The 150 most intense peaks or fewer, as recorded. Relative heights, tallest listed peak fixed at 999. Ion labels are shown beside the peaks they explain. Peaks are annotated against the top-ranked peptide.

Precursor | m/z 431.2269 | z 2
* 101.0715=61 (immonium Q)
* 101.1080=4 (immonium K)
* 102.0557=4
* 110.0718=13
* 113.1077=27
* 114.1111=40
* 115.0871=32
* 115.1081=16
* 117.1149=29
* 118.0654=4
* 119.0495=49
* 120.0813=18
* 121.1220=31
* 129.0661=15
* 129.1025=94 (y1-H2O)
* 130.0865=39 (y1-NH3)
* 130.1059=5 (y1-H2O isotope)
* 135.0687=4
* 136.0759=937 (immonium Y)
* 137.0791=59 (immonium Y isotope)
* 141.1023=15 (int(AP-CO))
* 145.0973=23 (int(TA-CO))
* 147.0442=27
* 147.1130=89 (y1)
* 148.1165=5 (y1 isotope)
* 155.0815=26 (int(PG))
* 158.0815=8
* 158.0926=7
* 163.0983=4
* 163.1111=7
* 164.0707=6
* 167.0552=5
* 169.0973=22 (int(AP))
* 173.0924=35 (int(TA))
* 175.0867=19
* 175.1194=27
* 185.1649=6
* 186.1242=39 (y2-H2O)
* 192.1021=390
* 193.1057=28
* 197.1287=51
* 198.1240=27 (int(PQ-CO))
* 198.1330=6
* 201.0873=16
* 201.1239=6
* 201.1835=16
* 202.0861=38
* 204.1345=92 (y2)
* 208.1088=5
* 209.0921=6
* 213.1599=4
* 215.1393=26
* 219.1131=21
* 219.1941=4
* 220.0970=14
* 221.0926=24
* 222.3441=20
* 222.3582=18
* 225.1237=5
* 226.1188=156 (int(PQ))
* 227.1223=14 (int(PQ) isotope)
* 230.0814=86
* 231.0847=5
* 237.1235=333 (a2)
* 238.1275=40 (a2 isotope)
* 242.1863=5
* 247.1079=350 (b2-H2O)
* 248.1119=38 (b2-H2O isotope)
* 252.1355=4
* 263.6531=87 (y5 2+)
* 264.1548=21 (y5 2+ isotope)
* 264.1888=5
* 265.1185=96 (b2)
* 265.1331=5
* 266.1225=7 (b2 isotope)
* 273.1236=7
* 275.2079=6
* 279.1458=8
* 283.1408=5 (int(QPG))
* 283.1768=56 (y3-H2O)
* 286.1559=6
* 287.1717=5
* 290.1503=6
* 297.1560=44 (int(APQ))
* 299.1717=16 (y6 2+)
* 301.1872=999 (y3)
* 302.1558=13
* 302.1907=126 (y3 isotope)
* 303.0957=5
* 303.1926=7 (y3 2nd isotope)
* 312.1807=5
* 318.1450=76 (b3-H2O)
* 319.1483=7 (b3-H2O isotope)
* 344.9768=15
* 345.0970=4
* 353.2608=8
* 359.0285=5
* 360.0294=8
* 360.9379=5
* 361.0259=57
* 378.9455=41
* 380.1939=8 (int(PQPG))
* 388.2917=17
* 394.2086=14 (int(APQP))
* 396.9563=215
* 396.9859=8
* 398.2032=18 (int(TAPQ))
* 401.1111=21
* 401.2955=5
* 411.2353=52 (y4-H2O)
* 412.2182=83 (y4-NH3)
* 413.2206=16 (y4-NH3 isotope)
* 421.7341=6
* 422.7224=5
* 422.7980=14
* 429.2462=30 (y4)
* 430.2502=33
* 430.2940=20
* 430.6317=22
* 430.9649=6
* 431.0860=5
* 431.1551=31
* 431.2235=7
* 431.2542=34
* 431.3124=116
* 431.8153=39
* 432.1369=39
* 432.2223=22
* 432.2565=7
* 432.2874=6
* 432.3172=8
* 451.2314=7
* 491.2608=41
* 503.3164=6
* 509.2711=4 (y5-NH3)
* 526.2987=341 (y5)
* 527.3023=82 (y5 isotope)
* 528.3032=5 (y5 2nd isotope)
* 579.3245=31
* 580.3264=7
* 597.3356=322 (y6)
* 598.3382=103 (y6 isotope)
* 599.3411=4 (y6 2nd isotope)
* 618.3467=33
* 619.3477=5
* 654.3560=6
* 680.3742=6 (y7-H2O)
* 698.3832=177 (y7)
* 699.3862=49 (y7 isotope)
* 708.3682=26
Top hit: YTAPQPGK
How sure: high
Modified residues: none
Formula: C39H60N10O12
Monoisotopic mass: 860.4392 Da
Mass error: +0.0 ppm
Matched intensity: 70%
Backbone bonds with an ion: 7 of 7
Protein's organism: Homo sapiens
Precursor neutral mass: 860.439 Da
Order not shown by the fragments: none

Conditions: The sample was obtained from Homo sapiens. Sample conditions: material: kidney tissue; method: LC-MS/MS, Q Exactive HF. Frag. method: HCD.